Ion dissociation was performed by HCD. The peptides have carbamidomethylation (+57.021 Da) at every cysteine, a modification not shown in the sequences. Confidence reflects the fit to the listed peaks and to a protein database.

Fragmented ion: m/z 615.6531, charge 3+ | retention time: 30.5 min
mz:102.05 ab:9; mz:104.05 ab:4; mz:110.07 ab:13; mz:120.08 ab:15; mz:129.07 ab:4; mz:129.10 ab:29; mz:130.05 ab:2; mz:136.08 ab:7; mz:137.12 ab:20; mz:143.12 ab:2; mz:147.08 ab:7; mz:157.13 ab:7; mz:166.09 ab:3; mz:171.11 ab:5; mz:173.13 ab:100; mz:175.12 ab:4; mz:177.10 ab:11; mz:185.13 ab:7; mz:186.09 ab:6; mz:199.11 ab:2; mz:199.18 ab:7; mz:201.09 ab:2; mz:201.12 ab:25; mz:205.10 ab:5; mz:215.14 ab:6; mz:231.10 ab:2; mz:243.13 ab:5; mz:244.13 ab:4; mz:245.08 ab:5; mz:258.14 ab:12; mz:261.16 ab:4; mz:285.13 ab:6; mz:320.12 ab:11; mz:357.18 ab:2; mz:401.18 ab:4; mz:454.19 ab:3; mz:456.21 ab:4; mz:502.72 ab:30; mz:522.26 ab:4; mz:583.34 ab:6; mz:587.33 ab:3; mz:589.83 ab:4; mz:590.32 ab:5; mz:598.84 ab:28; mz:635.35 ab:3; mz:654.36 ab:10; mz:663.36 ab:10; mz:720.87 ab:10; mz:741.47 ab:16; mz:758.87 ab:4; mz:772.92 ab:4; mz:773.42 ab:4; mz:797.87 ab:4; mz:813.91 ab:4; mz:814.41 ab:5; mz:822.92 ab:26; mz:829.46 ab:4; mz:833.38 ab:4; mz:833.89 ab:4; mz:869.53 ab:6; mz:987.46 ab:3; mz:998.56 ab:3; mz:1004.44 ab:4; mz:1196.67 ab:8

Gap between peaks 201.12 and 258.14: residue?
Delta = 57.02; match: glycine (G) (residue mass 57.02).

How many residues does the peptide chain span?
The peptide is 16 residues long.

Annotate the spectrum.
261.16,y_2+ +NK
741.47,y_6+
869.53,y_7+ +Q
998.56,y_8+ +E
1196.67,y_10+ +PT
598.84,y_10++
663.36,y_11++ +E
720.87,y_12++ +D
822.92,y_14++ +GF
201.12,b_2+ +SL
258.14,b_3+ +G
129.10,y_1-H2O+
244.13,y_2-NH3+
589.83,y_10-H2O++
590.32,y_10-NH3++
654.36,y_11-H2O++
813.91,y_14-H2O++
814.41,y_14-NH3++
173.13,a_2+
143.12,LG-CO internal
171.11,LG internal
177.10,GF-CO internal
199.11,PT internal
205.10,GF internal
231.10,TE internal
245.08,DE internal
320.12,GFD internal
456.21,PTEQ internal
102.05,imm E
120.08,imm F

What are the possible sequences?
SLGFDEPTEQPVRKNK
Assignment confidence: confident

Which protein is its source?
Jupiter microtubule associated homolog 1 (JPT1, Q9UK76), residues 31 to 46.

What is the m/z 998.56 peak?
Ion y_8+ is the peak at m/z 998.56: the last 8 residues (EQPVRKNK), charge 1+.

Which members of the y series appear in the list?
y2, y6, y7, y8, y10, y11, y12 and y14.

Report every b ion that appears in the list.
b2 and b3.